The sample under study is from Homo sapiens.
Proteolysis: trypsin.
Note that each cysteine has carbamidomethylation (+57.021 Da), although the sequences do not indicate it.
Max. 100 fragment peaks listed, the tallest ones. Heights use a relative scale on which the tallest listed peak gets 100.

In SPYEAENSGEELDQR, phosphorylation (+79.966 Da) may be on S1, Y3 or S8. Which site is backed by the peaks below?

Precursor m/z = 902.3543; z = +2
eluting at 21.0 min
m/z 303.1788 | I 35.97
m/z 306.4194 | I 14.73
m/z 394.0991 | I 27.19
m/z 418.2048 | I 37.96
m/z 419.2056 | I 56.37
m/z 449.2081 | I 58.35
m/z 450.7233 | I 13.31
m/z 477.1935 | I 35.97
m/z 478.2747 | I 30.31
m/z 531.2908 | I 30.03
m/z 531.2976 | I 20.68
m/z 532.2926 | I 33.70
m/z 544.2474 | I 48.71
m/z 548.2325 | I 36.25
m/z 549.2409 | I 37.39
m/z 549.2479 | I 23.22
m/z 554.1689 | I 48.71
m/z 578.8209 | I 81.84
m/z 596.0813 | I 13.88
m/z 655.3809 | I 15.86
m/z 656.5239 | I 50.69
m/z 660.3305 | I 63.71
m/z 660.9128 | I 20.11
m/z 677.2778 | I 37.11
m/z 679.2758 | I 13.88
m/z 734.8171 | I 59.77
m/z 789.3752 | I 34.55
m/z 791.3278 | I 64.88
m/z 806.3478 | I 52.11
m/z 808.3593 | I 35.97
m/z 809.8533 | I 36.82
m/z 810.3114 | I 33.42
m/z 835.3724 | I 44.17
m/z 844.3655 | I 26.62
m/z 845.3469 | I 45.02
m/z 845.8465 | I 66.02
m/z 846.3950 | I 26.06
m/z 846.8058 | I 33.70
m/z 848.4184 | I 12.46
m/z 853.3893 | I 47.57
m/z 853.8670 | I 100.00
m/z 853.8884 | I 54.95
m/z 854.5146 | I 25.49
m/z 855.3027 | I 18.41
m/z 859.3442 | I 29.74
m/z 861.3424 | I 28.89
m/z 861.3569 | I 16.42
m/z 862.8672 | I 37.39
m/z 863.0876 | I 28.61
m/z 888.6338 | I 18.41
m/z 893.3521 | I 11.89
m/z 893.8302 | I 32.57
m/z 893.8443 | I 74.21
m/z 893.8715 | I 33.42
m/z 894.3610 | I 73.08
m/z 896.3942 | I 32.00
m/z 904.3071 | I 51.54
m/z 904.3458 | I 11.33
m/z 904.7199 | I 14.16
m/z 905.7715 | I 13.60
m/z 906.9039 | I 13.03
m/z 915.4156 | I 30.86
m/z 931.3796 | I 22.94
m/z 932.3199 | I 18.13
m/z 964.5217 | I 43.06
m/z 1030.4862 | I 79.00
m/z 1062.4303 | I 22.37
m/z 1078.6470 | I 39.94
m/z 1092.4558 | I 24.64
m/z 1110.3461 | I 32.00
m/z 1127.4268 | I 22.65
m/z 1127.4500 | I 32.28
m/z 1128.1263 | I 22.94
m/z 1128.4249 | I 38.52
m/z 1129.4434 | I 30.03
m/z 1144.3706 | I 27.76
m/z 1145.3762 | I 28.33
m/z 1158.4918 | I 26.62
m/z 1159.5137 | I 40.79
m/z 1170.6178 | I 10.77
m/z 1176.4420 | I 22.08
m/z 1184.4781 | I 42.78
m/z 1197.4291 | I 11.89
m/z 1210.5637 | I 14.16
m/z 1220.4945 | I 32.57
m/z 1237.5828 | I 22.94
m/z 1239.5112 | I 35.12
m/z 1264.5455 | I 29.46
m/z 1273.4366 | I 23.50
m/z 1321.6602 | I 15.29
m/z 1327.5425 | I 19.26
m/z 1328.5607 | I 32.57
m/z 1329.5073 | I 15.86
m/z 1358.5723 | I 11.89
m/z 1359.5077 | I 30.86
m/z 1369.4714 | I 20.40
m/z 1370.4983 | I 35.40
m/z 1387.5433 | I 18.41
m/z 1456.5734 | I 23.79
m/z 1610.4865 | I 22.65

The modification must be on S8, not on Y3, to fit b5 at 548.2325, b6 at 677.2778 and b7 at 791.3278. The ion evidence from b5 at 548.2325, b6 at 677.2778 and b7 at 791.3278 matches a modified S8 and not a modification on S1. The peptide is SPYEAENS[Phospho]GEELDQR, with the modification on S8.

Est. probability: 0.99
Explained peaks: 303.1788 [y2], 418.2048 [y3], 477.1935 [b4], 531.2908 [y4], 548.2325 [b5], 660.3305 [y5], 677.2778 [b6], 789.3752 [y6], 791.3278 [b7], 809.8533 [y14-H3PO4++], 810.3114 [y13++], 846.3950 [y7], 893.3521 [prec-H2O++], 893.8443 [prec-NH3++], 915.4156 [y8-H3PO4], 1127.4268 [y9], 1144.3706 [b10], 1145.3762 [b10 iso1], 1158.4918 [y10-H3PO4], 1273.4366 [b11], 1327.5425 [y11], 1358.5723 [y12-H3PO4], 1369.4714 [b12-NH3], 1456.5734 [y12]